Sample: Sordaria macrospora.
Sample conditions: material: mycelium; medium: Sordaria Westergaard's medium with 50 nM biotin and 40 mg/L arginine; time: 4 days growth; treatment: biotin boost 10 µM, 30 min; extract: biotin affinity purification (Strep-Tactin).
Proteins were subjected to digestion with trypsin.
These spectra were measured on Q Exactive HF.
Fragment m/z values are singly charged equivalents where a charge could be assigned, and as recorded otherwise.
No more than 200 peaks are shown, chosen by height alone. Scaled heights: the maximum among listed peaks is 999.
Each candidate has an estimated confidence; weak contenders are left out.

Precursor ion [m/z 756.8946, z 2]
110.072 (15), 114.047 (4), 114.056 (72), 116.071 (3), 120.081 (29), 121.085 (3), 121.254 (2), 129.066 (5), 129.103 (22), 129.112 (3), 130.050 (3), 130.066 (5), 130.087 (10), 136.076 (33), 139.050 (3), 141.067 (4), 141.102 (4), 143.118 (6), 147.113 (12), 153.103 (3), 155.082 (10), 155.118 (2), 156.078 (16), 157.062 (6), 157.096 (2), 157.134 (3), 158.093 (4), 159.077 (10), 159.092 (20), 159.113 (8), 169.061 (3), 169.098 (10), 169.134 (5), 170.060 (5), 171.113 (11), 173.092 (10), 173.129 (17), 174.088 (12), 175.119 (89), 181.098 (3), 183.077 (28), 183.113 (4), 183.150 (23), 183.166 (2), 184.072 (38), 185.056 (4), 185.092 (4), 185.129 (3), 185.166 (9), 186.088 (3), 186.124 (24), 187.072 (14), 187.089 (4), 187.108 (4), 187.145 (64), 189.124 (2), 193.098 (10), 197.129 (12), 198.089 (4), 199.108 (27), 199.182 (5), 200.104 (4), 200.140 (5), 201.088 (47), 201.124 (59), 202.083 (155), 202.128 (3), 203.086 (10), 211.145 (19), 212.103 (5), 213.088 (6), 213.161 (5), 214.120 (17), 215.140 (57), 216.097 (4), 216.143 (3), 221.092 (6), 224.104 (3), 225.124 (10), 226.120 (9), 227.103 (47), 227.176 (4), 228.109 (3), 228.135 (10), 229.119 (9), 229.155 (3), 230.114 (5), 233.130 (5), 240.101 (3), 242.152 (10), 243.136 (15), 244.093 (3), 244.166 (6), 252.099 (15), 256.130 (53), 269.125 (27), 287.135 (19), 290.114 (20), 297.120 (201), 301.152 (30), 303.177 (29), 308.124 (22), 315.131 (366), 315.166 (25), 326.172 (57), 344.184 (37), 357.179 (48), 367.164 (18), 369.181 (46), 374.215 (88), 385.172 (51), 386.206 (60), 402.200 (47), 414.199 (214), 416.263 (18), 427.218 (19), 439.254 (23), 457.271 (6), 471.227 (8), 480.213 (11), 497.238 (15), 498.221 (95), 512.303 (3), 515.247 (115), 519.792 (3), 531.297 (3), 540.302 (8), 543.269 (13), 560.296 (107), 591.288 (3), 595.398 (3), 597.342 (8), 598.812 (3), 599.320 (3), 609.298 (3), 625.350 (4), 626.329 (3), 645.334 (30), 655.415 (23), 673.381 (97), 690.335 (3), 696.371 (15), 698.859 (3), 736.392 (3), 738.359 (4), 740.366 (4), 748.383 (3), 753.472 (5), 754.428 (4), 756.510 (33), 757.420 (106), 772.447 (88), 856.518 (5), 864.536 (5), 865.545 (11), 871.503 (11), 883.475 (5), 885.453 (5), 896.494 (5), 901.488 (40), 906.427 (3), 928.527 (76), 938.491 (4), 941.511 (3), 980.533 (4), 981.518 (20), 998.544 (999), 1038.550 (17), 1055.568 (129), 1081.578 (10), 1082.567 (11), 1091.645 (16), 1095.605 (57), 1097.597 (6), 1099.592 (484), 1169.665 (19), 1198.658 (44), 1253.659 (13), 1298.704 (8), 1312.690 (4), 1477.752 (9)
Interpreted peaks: 114.056 = b1; 158.093 = y1-17; 159.092 = imm W; 171.113 = internal TP-28; 173.092 = a2; 173.129 = internal VT-28; 174.088 = internal SN-28; 175.119 = y1; 181.098 = internal TP-18; 183.077 = b2-18; 183.113 = internal VT-18; 184.072 = internal SN-18; 185.166 = internal VL-28; 186.124 = internal NV-28; 199.108 = internal TP; 200.104 = internal AQ; 201.088 = b2; 201.124 = internal VT; 202.083 = internal SN; 202.128 = internal VT M+1; 203.086 = internal SN M+1; 213.161 = internal VL; 214.120 = internal NV; 227.103 = internal PE; 228.109 = internal PE M+1; 229.119 = internal EV; 287.135 = a3; 297.120 = b3-18; 301.152 = internal SNV; 303.177 = y2; 315.131 = b3; 315.166 = internal NVT; 326.172 = internal PEV; 374.215 = y3; 386.206 = a4; 402.200 = internal SNVT; 414.199 = b4; 427.218 = internal VTPE; 439.254 = internal PEVL; 497.238 = b5-18; 498.221 = b5-17; 515.247 = b5; 543.269 = y4-17; 560.296 = y4; 673.381 = y5; 696.371 = internal PEVLWA; 748.383 = parent-17^2; 772.447 = y6; 883.475 = y7-18; 901.488 = y7; 980.533 = y8-18; 981.518 = y8-17; 998.544 = y8; 1081.578 = y9-18; 1082.567 = y9-17; 1099.592 = y9; 1198.658 = y10
Hits:
1. [+42.0106]-ASNVTPEVLWAQR 99%
Elemental formula: C67H105N19O21
Theoretical neutral mass: 1511.7732 Da
Precursor mass error: +0.9 ppm
Share of listed intensity explained: 71%
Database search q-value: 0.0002
Precursor neutral mass: 1511.775 Da
Order not fixed by the main ion series: none